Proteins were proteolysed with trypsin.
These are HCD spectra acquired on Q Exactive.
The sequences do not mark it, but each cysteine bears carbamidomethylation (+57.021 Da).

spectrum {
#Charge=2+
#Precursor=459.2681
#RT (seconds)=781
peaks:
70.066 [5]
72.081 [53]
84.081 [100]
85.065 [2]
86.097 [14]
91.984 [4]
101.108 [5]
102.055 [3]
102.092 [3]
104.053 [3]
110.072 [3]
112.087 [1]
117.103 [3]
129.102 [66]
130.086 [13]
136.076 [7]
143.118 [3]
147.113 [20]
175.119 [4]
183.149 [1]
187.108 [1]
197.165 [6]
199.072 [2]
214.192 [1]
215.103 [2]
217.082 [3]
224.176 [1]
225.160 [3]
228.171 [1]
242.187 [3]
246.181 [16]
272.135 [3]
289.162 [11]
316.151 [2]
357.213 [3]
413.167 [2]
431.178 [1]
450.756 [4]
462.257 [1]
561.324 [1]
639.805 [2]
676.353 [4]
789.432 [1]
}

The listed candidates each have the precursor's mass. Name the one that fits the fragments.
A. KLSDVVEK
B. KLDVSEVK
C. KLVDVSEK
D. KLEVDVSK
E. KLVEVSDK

B
Matches among the b and y ions: 4 for A, 8 for B, 5 for C, 4 for D and 4 for E.

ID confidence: secure
Interpreted peaks:
84.081	imm(K-NH3)
129.102	y1-H2O
72.081	imm(V)
147.113	y1
246.181	y2
86.097	imm(L/I)
130.086	y1-NH3
101.108	a1
450.756	prec-NH3²⁺
676.353	y6
357.213	b3
225.160	b2-NH3
242.187	b2
102.055	imm(E)
316.151	internal VSE
431.178	internal DVSE
462.257	y4
224.176	b2-H2O
214.192	a2
561.324	y5
789.432	y7
228.171	y2-H2O